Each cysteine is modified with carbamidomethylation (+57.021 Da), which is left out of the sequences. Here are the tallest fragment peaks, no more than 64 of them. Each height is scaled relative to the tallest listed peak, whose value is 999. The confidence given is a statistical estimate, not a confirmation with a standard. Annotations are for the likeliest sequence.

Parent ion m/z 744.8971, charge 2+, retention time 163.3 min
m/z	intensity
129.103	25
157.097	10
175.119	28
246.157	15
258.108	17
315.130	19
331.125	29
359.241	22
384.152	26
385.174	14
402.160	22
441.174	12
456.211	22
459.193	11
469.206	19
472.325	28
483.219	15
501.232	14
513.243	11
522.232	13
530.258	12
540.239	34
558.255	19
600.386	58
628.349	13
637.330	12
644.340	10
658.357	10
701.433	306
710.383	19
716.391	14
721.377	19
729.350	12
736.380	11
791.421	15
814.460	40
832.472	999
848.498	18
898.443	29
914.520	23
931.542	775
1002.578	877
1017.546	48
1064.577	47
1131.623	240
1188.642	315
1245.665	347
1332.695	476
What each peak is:
175.119,y1 +R
246.157,y2 +A
359.241,y3 +L
472.325,y4 +L
600.386,y5 +Q
701.433,y6 +T
832.472,y7 +M
931.542,y8 +V
1002.578,y9 +A
1131.623,y10 +E
1188.642,y11 +G
1245.665,y12 +G
1332.695,y13 +S
716.391,y14++ +V
157.097,b2 +GV
558.255,b7
814.460,y7-H2O
914.520,y8-NH3
469.206,b6-H2O
540.239,b7-H2O
129.103,a2
530.258,a7
736.380,precursor-NH3++
258.108,internal-GEA
315.130,internal-GGEA
331.125,internal-SGGE
Candidates:
1. GVSGGEAVMTQLLAR (99%)
Modified residues: none; Calculated mass: 1487.7766 Da; Precursor error: +2.0 ppm; Bonds covered: 14 of 14; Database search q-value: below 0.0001; From protein: Translation initiation factor eIF2B subunit epsilon (BN1205_021550, B6KDU7); Organism: Toxoplasma gondii; Precursor neutral mass: 1487.780 Da; Stretches of unproven order: none

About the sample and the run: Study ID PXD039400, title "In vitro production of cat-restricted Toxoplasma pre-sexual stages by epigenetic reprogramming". The study covers Homo sapiens and Toxoplasma gondii RH. The sample: strain: RH AP2XII-1 mAID / AP2XI-2 mAID; material: infected human foreskin fibroblast cells; genotype: AP2XII-1 and AP2XI-2 conditional double knockdown (auxin-inducible degron); treatment: indole-3-acetic acid (AP2 depletion); time: 48 h; medium: DMEM with 10% fetal bovine serum. Proteins were proteolysed with trypsin. The mass spectrometer was Q Exactive HF.